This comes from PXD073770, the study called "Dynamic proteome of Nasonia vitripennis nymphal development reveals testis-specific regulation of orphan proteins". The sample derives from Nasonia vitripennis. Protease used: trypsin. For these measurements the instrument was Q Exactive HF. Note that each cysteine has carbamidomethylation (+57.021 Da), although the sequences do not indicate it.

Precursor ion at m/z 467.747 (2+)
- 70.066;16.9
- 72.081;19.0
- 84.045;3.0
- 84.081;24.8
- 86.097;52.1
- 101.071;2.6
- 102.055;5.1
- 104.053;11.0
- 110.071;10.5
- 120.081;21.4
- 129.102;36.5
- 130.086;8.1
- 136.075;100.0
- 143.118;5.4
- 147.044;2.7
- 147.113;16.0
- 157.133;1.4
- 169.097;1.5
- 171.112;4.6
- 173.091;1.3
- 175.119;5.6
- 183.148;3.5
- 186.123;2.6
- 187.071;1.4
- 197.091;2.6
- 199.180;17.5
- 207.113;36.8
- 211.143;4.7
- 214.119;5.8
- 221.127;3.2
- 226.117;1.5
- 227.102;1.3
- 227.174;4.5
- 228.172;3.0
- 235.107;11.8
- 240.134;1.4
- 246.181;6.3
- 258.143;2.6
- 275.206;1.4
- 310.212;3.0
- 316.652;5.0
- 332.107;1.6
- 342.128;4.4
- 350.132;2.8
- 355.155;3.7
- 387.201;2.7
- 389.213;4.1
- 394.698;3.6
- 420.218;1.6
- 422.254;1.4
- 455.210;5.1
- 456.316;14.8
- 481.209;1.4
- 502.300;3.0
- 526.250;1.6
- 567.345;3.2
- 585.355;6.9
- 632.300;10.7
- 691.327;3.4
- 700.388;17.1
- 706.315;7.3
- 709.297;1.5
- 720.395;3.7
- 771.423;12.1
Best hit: YADEPIVK
Certainty: confident
Modifications: none | Chemical formula: C43H67N9O14 | Calculated monoisotopic mass: 933.4807 Da | Bonds covered: 6 of 7 | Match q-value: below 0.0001 | Taxon: Nasonia vitripennis | Observed mass: 933.479 Da
What each peak is:
- 70.066;16.9 imm. P
- 72.081;19.0 imm. V
- 84.045;3.0 imm. E-H2O
- 84.081;24.8 imm. K-NH3
- 86.097;52.1 imm. L/I
- 101.071;2.6 none
- 102.055;5.1 imm. E
- 104.053;11.0 none
- 110.071;10.5 none
- 120.081;21.4 none
- 129.102;36.5 y1-H2O
- 130.086;8.1 y1-NH3
- 136.075;100.0 imm. Y
- 143.118;5.4 none
- 147.044;2.7 none
- 147.113;16.0 y1
- 157.133;1.4 none
- 169.097;1.5 none
- 171.112;4.6 none
- 173.091;1.3 none
- 175.119;5.6 none
- 183.148;3.5 internal PI-CO
- 186.123;2.6 none
- 187.071;1.4 internal AD
- 197.091;2.6 none
- 199.180;17.5 none
- 207.113;36.8 a2
- 211.143;4.7 internal PI
- 214.119;5.8 none
- 221.127;3.2 none
- 226.117;1.5 none
- 227.102;1.3 internal EP
- 227.174;4.5 none
- 228.172;3.0 y2-H2O
- 235.107;11.8 b2
- 240.134;1.4 none
- 246.181;6.3 y2
- 258.143;2.6 none
- 275.206;1.4 none
- 310.212;3.0 internal PIV
- 316.652;5.0 none
- 332.107;1.6 none
- 342.128;4.4 internal DEP
- 350.132;2.8 b3
- 355.155;3.7 none
- 387.201;2.7 none
- 389.213;4.1 none
- 394.698;3.6 none
- 420.218;1.6 none
- 422.254;1.4 none
- 455.210;5.1 internal DEPI
- 456.316;14.8 y4
- 481.209;1.4 none
- 502.300;3.0 none
- 526.250;1.6 none
- 567.345;3.2 y5-H2O
- 585.355;6.9 y5
- 632.300;10.7 none
- 691.327;3.4 none
- 700.388;17.1 y6
- 706.315;7.3 none
- 709.297;1.5 none
- 720.395;3.7 none
- 771.423;12.1 y7